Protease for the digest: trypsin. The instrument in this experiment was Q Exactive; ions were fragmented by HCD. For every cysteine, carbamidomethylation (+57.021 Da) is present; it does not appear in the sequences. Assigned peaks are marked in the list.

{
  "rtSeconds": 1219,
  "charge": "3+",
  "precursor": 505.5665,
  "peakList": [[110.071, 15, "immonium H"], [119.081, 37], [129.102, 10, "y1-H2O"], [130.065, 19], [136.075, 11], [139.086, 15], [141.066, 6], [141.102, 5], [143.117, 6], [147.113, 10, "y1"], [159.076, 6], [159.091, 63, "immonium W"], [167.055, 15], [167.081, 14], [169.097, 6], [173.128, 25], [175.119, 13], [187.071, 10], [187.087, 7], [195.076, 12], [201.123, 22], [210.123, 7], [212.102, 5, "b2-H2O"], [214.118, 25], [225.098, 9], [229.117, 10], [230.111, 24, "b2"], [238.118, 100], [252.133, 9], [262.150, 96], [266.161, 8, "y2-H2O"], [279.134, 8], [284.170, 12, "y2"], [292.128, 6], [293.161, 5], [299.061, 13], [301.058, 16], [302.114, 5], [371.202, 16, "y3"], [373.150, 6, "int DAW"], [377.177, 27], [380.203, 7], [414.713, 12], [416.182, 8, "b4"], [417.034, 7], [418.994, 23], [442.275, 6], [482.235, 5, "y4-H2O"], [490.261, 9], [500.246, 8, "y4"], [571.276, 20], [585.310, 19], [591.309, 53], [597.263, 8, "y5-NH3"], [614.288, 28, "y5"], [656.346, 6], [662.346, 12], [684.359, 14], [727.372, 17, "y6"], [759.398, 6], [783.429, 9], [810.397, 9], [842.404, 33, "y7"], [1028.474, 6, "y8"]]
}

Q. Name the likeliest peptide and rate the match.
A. TQADAWDINESHK
Estimated probability: 0.99

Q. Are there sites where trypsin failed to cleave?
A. No, none.

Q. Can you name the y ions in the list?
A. y1, y2, y3, y4, y5, y6, y7 and y8.

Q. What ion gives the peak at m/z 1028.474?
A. m/z 1028.474, ion y8, the last 8 residues (WDINESHK), charge 1+.

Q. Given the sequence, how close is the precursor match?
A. Referenced to the computed m/z of 505.5672, the error is -1.4 ppm.